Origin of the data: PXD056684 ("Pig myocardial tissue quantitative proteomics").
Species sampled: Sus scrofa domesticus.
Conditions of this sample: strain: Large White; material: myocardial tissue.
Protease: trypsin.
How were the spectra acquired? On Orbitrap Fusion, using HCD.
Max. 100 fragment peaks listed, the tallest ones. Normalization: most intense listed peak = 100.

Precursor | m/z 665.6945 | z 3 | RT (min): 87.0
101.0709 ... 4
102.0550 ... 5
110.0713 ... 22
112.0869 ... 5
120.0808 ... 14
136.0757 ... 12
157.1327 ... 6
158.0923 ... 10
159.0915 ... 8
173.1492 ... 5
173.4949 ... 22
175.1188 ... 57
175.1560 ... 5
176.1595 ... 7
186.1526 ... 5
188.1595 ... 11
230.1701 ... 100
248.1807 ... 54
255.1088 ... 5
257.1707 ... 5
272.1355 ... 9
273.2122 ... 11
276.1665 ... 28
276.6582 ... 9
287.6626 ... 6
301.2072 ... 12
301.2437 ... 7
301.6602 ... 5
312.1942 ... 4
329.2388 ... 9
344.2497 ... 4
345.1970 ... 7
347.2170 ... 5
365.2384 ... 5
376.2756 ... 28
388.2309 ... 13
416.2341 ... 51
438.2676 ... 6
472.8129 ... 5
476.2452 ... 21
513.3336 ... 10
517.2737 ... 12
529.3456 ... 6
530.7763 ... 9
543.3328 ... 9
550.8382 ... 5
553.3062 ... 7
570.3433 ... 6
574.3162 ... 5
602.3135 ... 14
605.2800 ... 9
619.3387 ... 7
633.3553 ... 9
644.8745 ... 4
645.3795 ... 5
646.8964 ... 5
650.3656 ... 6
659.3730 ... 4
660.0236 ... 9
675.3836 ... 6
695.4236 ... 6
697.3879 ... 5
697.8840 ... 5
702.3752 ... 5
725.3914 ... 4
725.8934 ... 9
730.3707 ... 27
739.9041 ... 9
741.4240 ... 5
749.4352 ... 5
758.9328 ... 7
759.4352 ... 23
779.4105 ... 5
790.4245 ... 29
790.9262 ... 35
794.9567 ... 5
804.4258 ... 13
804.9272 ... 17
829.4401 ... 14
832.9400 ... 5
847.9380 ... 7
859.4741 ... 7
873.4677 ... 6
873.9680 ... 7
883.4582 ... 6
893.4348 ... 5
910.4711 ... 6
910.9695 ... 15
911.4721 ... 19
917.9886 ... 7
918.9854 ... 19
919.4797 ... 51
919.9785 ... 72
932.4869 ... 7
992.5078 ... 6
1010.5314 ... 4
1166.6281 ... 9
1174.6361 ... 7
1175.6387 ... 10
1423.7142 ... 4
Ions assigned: immonium Q 101.0709, immonium E 102.0550, immonium R-NH3 112.0869, immonium Y 136.0757, y1-NH3 158.0923, immonium W 159.0915, y1 175.1188, intact tag 230.1701, y2-NH3 272.1355, a1 273.2122, b1 301.2072, y3 388.2309, b2 416.2341, y4 517.2737, a3 574.3162, b3 602.3135, y8++ 633.3553, p-NH3+++ 660.0236, b7++ 675.3836, y9++ 697.3879, y9++ iso1 697.8840, a4 702.3752, b4 730.3707, b8++ 739.9041, internal VYK(+229.16)E 749.4352, internal YK(+229.16)EE 779.4105, y10++ 790.4245, y10++ iso1 790.9262, b9++ 804.4258, b9++ iso1 804.9272, b5 829.4401, y11++ 847.9380, b6 992.5078, y7 1166.6281
Call: (+229.16)-ADWQVYK(+229.16)EEVNR (99%)
Calculated mass: 1994.0627 Da; Error: -0.5 ppm; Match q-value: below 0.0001; Precursor neutral mass: 1994.062 Da